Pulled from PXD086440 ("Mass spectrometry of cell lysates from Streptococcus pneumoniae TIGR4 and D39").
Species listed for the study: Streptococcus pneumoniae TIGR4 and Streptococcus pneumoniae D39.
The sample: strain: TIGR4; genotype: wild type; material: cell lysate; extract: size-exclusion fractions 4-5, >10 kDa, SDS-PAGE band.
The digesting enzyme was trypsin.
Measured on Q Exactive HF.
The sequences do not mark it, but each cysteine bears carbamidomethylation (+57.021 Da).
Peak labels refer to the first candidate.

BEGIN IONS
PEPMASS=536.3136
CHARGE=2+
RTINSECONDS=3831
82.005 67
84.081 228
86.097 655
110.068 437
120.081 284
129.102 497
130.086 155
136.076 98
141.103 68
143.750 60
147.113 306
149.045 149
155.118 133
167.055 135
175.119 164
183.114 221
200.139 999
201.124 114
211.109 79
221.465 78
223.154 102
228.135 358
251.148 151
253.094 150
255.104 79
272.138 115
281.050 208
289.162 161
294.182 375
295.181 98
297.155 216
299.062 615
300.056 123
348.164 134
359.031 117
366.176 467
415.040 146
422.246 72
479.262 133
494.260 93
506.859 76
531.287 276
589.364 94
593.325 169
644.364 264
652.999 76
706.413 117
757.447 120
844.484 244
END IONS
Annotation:
* 86.10 = L/I immonium
* 175.12 = y1
* 200.14 = a2
* 211.11 = b2-NH3
* 228.14 = b2
* 272.14 = y2-NH3
* 289.16 = y2
* 297.16 = b3-H2O
* 531.29 = y4
* 644.36 = y5
* 757.45 = y6
* 844.48 = y7
Putative peptide: NLSLIIENR (0.99)
PTMs: none; Error: +4.0 ppm; Intensity explained: 36%; Protein: Alpha-galactosidase (aga, A0A0H2ZLX3); Species: Streptococcus pneumoniae